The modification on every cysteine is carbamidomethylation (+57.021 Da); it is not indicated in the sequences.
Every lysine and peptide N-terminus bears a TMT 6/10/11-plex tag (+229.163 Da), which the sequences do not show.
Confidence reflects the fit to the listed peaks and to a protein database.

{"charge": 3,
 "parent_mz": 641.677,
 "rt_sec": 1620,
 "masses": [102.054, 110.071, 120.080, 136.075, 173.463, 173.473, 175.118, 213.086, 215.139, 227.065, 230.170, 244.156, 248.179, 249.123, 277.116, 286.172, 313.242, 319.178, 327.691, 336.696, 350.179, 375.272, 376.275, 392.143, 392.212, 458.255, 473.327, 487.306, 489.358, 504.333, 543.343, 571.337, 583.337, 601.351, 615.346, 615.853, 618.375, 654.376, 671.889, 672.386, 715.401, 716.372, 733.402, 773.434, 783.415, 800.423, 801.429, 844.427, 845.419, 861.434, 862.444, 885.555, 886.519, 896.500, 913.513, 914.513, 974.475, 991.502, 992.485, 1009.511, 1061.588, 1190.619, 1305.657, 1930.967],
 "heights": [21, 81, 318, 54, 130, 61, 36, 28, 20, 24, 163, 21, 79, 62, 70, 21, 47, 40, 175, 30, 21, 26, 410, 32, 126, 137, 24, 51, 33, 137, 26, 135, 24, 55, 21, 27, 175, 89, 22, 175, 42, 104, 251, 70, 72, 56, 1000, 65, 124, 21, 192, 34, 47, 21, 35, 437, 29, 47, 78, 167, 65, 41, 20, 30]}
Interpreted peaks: 376.28 = y1, 504.33 = y2, 618.38 = y3, 733.40 = y4, 862.44 = y5, 1009.51 = y6, 458.26 = b2, 571.34 = b3, 672.39 = b4, 801.43 = b5, 914.51 = b6, 1061.59 = b7, 1190.62 = b8, 1305.66 = b9, 487.31 = y2-NH3, 244.16 = y2-NH3++, 601.35 = y3-NH3, 716.37 = y4-NH3, 844.43 = y5-H2O, 845.42 = y5-NH3, 991.50 = y6-H2O, 992.49 = y6-NH3, 654.38 = b4-H2O, 783.42 = b5-H2O, 896.50 = b6-H2O, 543.34 = a3, 773.43 = a5, 886.52 = a6, 215.14 = internal LT, 249.12 = internal FE-CO, 277.12 = internal FE, 392.14 = internal FED, 102.05 = imm(E), 120.08 = imm(F), 230.17 = intact tag
Peptide: NNLTEIFEDNQK
Estimated confidence: confident
Mods: only the fixed ones
Elemental formula: C78[13C]8H137N19[15N]2O28
Calculated monoisotopic mass: 1922.0151 Da
Intensity explained: 78%
From protein: RBR-type E3 ubiquitin transferase (CTHT_0017500, G0S2K0)
Measured neutral mass: 1922.009 Da
Residues the ladder does not order: N1-N2

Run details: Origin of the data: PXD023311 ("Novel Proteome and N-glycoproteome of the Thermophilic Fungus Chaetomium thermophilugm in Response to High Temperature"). The specimen is from Thermochaetoides thermophila. The protein sample was treated with trypsin for digestion. Peptides were fragmented with HCD and the spectra were recorded on Q Exactive Plus.